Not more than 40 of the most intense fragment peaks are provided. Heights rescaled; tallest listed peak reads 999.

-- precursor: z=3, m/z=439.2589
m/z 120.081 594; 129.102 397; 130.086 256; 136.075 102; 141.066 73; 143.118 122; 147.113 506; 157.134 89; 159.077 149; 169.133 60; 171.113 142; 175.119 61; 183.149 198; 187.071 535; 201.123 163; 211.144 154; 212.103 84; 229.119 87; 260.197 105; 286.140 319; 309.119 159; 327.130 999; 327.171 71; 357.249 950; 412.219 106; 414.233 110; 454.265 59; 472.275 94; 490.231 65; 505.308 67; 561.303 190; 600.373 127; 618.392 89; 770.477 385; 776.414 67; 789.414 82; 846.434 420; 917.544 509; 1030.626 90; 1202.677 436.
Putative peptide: LGDIFGIKDPLK - confident
Modified residues: none; Formula: C62H102N14O17; Monoisotopic mass: 1314.7547 Da; Explained intensity: 63%; Protein: RING-type E3 ubiquitin transferase (NEMVEDRAFT_v1g244505, A7SDG7); Observed mass: 1314.755 Da; Specificity: one end was not made by the enzyme; Order taken from the database: G6-I7
Assigned peaks: 120.081 F immonium, 129.102 y1-H2O, 130.086 y1-NH3, 143.118 a2, 147.113 y1, 171.113 b2, 183.149 internal PL-CO, 201.123 internal DI-CO, 211.144 internal PL, 229.119 internal DI, 260.197 y2, 286.140 b3, 357.249 y3, 414.233 b8-NH3++, 454.265 y4-H2O, 472.275 y4, 600.373 y5, 770.477 y7, 917.544 y8, 1030.626 y9, 1202.677 y11

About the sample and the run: organism=Nematostella vectensis. The protease used was trypsin. Instrument for these spectra: Q Exactive. Peaks come from MaxQuant's processed lists, in which most multiply charged fragments are given as 1+.